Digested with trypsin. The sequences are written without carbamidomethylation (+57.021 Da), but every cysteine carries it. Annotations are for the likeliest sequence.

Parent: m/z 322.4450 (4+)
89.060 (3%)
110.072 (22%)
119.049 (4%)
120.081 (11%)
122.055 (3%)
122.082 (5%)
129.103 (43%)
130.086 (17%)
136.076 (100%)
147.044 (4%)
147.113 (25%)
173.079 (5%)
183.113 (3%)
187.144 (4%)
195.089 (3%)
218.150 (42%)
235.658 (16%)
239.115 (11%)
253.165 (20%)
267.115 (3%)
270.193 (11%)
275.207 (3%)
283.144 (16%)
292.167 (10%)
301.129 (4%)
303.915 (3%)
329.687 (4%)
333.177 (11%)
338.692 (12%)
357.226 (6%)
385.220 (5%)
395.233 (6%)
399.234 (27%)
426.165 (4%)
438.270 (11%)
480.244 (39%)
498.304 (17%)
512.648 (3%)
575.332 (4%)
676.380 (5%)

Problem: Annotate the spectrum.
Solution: 136.076 imm. Y; 129.103 y1-H2O; 399.234 b3; 147.113 y1; 110.072 imm. H; 253.165 b2-NH3; 498.304 b4; 130.086 y1-NH3; 338.692 y5(2+); 438.270 y3; 239.115 internal TH; 270.193 b2; 292.167 internal YK; 395.233 y6(2+); 676.380 y5; 385.220 internal REV; 575.332 y4; 329.687 y5-H2O(2+); 301.129 internal HY; 275.207 y2

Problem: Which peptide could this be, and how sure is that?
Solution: LREVITHYKK (confident)

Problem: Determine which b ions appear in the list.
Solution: b2, b3 and b4.

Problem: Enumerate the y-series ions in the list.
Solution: y1, y2, y3, y4, y5 and y6.

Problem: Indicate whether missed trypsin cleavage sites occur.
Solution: Missed cleavage count: 2; located after R2 and K9.